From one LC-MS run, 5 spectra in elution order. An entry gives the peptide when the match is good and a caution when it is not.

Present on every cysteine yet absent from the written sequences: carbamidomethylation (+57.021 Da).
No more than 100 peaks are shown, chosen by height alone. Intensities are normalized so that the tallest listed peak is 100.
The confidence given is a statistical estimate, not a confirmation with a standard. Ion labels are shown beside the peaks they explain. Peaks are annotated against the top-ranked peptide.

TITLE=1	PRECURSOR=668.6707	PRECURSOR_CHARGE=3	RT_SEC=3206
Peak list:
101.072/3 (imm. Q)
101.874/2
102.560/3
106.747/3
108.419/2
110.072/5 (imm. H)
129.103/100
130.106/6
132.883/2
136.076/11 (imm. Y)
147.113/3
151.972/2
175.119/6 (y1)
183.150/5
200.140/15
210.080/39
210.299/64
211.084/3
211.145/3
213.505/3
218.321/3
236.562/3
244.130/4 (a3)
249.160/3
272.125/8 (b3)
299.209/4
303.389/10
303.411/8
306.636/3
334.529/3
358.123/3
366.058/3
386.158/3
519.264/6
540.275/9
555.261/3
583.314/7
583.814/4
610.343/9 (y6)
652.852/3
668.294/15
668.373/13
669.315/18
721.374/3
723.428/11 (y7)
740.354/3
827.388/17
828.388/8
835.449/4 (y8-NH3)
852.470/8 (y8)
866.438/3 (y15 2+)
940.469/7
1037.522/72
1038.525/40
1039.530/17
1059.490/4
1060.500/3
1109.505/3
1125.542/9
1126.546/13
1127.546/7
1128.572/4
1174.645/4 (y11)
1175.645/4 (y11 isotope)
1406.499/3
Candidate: DGVYQHEHGKELGGHAIR selected as M+1, probable
Mods: none
Theoretical neutral mass: 2001.9769 Da
Matched intensity: 12%
Observed mass: 2002.990 Da (M+1 peak)
Stretches of unproven order: D1-V3, Y4-E7, H8-K10, G13-I17

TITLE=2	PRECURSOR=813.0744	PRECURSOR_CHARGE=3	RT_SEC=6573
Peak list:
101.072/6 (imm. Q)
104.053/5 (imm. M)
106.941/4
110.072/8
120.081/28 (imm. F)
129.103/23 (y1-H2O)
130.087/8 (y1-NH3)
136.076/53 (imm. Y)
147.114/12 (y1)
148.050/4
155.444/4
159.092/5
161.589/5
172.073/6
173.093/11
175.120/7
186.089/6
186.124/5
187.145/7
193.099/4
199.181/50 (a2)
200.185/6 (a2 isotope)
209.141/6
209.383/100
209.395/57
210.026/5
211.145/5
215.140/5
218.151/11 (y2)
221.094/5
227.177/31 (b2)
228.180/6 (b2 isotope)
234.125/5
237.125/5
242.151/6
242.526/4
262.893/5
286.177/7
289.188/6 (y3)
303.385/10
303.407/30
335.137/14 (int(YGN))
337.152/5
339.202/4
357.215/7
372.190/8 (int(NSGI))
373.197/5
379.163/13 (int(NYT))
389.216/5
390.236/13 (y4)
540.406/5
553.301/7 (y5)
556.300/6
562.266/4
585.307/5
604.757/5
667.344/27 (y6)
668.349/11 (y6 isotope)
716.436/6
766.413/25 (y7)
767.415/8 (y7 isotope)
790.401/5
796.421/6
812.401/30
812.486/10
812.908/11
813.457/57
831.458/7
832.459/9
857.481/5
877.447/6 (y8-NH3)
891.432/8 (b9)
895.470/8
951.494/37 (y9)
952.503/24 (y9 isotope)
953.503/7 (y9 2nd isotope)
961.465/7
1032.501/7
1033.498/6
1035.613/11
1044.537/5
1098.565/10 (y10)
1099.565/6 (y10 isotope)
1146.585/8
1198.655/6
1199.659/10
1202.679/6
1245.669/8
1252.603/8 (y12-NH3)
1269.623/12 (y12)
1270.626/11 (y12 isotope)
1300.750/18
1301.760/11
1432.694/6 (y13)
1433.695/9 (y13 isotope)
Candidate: IIMTSSNSGIYGNFGQVNYTAAK selected as M+1, secure
Mods: none
Theoretical neutral mass: 2435.1791 Da
Matched intensity: 45%
Observed mass: 2436.201 Da (M+1 peak)
Stretches of unproven order: M3-G9, G12-N13, G15-Q16

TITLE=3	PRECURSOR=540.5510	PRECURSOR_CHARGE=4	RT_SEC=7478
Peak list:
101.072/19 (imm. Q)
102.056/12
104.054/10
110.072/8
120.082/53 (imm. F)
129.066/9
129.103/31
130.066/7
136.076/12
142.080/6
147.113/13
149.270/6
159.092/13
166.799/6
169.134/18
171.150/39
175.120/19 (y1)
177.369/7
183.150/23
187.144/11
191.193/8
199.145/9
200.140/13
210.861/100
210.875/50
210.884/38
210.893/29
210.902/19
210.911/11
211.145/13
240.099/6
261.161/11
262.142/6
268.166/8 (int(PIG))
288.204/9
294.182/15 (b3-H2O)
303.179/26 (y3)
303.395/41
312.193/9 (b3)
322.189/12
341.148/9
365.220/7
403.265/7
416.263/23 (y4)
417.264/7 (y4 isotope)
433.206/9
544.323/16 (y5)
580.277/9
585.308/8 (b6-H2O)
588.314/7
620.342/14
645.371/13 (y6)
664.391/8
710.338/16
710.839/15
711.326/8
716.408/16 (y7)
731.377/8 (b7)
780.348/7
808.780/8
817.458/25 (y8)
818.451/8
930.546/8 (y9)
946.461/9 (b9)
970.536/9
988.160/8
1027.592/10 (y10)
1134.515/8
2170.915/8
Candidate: TPIGSFQSQLAPLTATQLGAR selected as M+2, secure
Mods: none
Theoretical neutral mass: 2156.1590 Da
Matched intensity: 28%
Observed mass: 2158.175 Da (M+2 peak)
Stretches of unproven order: T1-I3, G4-Q7, S8-Q9, L10-A11, G19-A20

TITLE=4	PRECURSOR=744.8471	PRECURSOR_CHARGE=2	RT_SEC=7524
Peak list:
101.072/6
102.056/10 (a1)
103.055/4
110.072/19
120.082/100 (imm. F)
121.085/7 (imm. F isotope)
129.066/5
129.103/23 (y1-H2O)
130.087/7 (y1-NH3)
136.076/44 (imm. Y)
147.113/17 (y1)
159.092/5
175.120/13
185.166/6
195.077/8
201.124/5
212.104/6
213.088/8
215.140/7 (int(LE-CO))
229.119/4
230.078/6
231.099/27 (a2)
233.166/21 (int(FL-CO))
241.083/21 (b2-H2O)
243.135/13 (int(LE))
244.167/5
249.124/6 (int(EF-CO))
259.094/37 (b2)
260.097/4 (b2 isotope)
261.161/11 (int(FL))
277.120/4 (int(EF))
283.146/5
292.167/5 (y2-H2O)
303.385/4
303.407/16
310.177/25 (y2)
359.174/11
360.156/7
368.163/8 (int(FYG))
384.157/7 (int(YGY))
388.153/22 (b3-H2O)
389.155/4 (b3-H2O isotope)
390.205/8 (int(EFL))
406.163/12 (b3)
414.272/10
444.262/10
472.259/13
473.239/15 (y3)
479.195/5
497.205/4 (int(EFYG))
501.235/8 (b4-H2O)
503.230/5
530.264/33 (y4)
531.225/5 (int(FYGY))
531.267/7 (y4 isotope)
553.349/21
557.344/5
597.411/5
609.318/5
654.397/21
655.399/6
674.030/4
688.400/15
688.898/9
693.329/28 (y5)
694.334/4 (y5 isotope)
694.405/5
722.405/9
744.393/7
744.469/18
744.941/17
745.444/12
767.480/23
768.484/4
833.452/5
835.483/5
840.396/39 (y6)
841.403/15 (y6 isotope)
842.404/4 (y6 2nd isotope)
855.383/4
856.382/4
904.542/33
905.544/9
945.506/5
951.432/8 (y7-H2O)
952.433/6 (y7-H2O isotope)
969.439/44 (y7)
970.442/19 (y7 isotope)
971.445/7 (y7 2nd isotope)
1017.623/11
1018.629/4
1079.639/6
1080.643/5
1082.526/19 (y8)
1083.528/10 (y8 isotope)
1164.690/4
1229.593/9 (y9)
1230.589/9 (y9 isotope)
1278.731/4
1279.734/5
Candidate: EEFLEFYGYYK selected as M+1, secure
Mods: none
Theoretical neutral mass: 1486.6656 Da
Matched intensity: 61%
Observed mass: 1487.680 Da (M+1 peak)
Stretches of unproven order: none

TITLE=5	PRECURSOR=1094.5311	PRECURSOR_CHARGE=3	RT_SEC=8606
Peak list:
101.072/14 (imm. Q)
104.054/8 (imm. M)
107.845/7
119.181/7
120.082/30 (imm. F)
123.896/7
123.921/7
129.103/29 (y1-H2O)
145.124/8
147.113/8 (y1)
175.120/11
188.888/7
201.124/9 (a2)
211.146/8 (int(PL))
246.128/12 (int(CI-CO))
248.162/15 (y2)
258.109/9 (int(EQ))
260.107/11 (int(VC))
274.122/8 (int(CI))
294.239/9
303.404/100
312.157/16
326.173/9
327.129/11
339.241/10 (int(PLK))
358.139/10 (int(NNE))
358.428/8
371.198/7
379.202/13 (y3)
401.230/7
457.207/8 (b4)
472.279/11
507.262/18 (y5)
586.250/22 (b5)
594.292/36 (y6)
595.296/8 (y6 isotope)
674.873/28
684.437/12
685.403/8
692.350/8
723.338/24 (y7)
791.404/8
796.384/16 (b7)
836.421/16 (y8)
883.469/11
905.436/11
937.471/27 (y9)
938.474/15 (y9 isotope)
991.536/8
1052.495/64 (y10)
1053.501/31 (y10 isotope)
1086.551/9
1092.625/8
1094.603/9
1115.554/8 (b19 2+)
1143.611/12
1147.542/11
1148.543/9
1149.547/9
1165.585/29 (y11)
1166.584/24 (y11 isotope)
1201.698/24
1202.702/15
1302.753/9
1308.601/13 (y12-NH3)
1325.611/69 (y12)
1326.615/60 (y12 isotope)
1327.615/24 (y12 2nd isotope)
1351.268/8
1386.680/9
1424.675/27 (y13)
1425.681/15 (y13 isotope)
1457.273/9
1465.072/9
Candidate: LDNNEPLKQ(deam)FADTLEQVCIDTIESGAMTK, uncertain or LDNNEPLKQFADTLEQVCIDTIESGAMTK selected as M+1, outside chance or LDNNEPLKQFADTLEQ(deam)VCIDTIESGAMTK, outside chance
The 1 Da shift has two readings: isotope or deamidation.
Observed mass: 3280.571 Da

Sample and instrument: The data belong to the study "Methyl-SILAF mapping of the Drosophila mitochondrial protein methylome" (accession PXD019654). The sample originates from Drosophila melanogaster. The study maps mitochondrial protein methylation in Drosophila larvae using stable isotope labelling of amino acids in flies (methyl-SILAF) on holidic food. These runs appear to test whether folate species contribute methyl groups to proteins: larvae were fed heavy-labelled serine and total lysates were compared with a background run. Enzyme used for proteolysis: trypsin. Fragmentation type: HCD.